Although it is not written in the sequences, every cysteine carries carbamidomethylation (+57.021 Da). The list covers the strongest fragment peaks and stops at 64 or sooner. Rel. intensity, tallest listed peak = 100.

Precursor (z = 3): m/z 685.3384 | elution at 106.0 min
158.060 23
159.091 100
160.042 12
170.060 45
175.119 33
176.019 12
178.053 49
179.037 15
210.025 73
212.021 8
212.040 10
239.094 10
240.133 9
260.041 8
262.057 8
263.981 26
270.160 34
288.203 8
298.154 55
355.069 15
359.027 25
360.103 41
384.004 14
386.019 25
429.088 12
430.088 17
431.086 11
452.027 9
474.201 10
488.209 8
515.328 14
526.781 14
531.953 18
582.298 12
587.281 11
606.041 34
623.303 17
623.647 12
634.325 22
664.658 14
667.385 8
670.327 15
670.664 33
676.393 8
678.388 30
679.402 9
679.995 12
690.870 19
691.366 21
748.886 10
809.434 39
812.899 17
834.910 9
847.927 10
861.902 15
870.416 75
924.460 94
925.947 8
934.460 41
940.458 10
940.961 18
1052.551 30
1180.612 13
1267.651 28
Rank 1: WKDEDISQKDMYNIIR
Probability correct: 99%
Alternative assignments: -
PTMs: none; Elemental formula: C90H140N24O29S; Share of listed intensity explained: 52%; Backbone bonds with an ion: 13 of 15; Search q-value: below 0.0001; Source protein: Holocytochrome c-type synthase (HCCS, P53701); Residues: 137-152; Organism: Homo sapiens; Measured neutral mass: 2052.993 Da; Stretches of unproven order: E4-D5, N13-I14
Matched peaks: 175.12: y1 | 288.20: y2 | 515.33: y4 | 678.39: y5 | 809.43: y6 | 924.46: y7 | 1052.55: y8 | 526.78: y8^2 | 1180.61: y9 | 1267.65: y10 | 634.33: y10^2 | 690.87: y11^2 | 812.90: y13^2 | 870.42: y14^2 | 934.46: y15^2 | 940.46: b15^2 | 582.30: y9-NH3^2 | 861.90: y14-NH3^2 | 925.95: y15-NH3^2 | 298.15: b2-NH3 | 360.10: int. DED | 159.09: imm(W) | 691.37: y11^2+i | 940.96: b15^2+i

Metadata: Species in the dataset: Homo sapiens and Mus musculus. Digestion enzyme: trypsin. The data come from Q Exactive.